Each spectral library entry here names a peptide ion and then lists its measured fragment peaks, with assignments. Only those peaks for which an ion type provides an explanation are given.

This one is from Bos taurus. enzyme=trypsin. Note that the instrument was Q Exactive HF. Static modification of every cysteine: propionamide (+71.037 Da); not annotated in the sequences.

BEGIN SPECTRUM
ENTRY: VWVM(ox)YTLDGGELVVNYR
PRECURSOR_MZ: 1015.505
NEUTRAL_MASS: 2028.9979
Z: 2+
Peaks
175.12 (264)(y1)  286.15 (717)(b2)  311.10 (215)(int M(ox)Y)  385.22 (263)(b3)  433.19 (226)(int WVM(ox))  452.22 (423)(y3)  532.26 (296)(b4)  551.29 (633)(y4)  1006.53 (965)(y9)  1121.55 (999)(y10)
1234.64 (723)(y11)  1498.75 (526)(y13)
END SPECTRUM
Confidence in the match: firm, 99%

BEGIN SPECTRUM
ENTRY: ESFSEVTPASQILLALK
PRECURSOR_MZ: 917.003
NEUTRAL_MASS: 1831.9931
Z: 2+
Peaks
129.10 (207)(y1-H2O)  130.09 (138)(y1-NH3)  147.11 (296)(y1)  199.07 (342)(b2-H2O)  217.08 (168)(b2)  346.14 (227)(b3-H2O)  384.19 (112)(int PASQ)  433.17 (161)(b4-H2O)  444.32 (81)(y4)  497.27 (111)(int PASQI)
562.21 (208)(b5-H2O)  610.35 (135)(int PASQIL)  661.28 (128)(b6-H2O)  852.47 (175)(y16^2)  1053.66 (999)(y10)  1154.71 (545)(y11)  1253.78 (269)(y12)  1469.85 (116)(y14)
END SPECTRUM
Confidence in the match: firm, 99%

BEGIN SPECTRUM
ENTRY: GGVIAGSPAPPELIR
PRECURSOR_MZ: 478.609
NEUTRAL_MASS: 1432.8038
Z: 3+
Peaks
102.05 (179)(immonium E)  112.09 (71)(immonium R-NH3)  115.05 (71)(b2)  175.12 (353)(y1)  214.12 (282)(b3)  216.10 (92)(int AGS)  314.19 (97)(y5^2)  362.72 (999)(y6^2)  401.29 (105)(y3)  602.34 (80)(y12-NH3^2)
627.38 (476)(y5)  724.44 (548)(y6)  892.52 (218)(y8)
END SPECTRUM
Confidence in the match: firm, 99%

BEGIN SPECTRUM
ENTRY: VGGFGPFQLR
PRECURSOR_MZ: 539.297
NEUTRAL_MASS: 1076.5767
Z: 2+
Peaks
84.04 (102)(immonium Q-NH3)  86.10 (999)(immonium L/I)  101.07 (55)(immonium Q)  120.08 (335)(immonium F)  127.09 (254)(int GP-CO)  129.10 (149)(a2)  155.08 (180)(int GP)  157.10 (139)(b2)  175.12 (190)(y1)  214.12 (158)(b3)
242.15 (58)(int QL)  288.20 (83)(y2)  319.14 (59)(int GGFG)  330.69 (80)(y5^2)  359.20 (119)(y6^2)  660.38 (265)(y5)  717.40 (440)(y6)  864.46 (54)(y7)  921.49 (111)(y8)  978.51 (177)(y9)
END SPECTRUM
Confidence in the match: firm, 99%

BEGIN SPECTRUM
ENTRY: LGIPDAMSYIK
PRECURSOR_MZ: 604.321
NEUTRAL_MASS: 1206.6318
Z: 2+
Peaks
84.08 (60)(immonium K-NH3)  86.10 (999)(immonium L/I)  129.10 (110)(y1-H2O)  136.08 (91)(immonium Y)  147.11 (86)(y1)  171.11 (49)(b2)  213.09 (48)(int PD)  251.10 (38)(int SY)  284.13 (38)(int PDA)  462.73 (280)(y8^2)
712.37 (59)(y6)  827.40 (86)(y7)  924.45 (267)(y8)
END SPECTRUM
Confidence in the match: firm, 98%